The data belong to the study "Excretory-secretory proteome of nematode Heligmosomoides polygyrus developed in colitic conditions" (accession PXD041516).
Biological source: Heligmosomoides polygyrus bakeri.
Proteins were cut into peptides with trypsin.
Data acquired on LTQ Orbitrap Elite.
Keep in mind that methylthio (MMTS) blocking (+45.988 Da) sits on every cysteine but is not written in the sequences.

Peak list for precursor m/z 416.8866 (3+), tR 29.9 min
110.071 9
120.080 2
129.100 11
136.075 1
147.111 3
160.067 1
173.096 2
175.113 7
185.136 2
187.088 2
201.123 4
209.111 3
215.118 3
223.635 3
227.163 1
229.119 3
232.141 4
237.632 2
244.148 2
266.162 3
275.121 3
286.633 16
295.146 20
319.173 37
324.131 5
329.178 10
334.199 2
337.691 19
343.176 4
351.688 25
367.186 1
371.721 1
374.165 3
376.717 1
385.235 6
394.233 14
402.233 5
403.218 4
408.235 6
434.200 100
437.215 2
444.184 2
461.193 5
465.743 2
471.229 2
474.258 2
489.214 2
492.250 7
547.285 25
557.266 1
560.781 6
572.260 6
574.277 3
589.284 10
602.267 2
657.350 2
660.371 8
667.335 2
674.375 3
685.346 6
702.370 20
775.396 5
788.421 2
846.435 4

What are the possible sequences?
KHHADLIDSGR
Confidence in the match: 99%

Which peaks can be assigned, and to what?
mz,ion
434.20,y4+
319.17,y3+
547.29,y5+
351.69,b6++
295.15,b5++
702.37,b6+
286.63,b5-NH3++
589.28,b5+
110.07,H immonium
660.37,y6+
492.25,y9++
560.78,y10++
685.35,b6-NH3+
572.26,b5-NH3+
408.24,b7++
775.40,y7+
324.13,HAD internal
461.19,HHAD internal
232.14,y2+
343.18,b6-NH3++
846.44,y8+
403.22,b3+
229.12,b4-NH3++
266.16,b2+
674.38,a6+
215.12,y2-NH3+
465.74,b8++
437.22,HADL internal
237.63,b4++
474.26,b4+

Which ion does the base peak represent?
The annotation at m/z 434.200 is y4+, which stands for the last 4 residues (DSGR), charge 1+.

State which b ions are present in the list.
b2, b3, b4, b5, b6, b7 and b8.